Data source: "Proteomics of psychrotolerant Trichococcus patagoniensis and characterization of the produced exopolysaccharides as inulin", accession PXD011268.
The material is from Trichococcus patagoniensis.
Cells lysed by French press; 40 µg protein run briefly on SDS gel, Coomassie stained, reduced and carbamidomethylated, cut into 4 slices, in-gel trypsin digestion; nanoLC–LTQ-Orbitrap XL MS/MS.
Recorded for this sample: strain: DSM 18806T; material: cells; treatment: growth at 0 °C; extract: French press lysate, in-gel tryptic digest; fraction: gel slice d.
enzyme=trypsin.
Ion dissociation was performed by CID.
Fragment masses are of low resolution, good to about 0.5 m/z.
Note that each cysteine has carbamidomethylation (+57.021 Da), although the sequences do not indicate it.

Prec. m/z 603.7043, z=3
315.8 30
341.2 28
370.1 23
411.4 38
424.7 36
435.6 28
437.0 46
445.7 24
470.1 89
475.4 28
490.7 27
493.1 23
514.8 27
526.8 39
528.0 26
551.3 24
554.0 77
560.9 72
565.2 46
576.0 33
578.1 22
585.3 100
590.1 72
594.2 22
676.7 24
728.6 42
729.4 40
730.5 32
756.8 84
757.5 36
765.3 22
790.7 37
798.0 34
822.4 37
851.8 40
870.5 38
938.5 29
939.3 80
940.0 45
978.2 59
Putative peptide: TLAWTLAIPLVPVSSLK
Confidence: fairly confident, 90%
Also possible: none found
Chemical formula: C87H145N19O22
Error: +5.5 ppm
Share of listed intensity explained: 22%
Protein: tRNA threonylcarbamoyladenosine biosynthesis protein TsaB (C8U37_12917, A0A2T5I990)
Order not fixed by the main ion series: T1-L2, A3-A7, P9-L10, P12-K17
Fragment ions: y6 2+ (315.8), y7 (729.4), y9 2+ (470.1), y10 2+ (526.8), y15 2+ (798.0), b7 (757.5), b8 (870.5), b8 2+ (435.6), b9-H2O 2+ (475.4)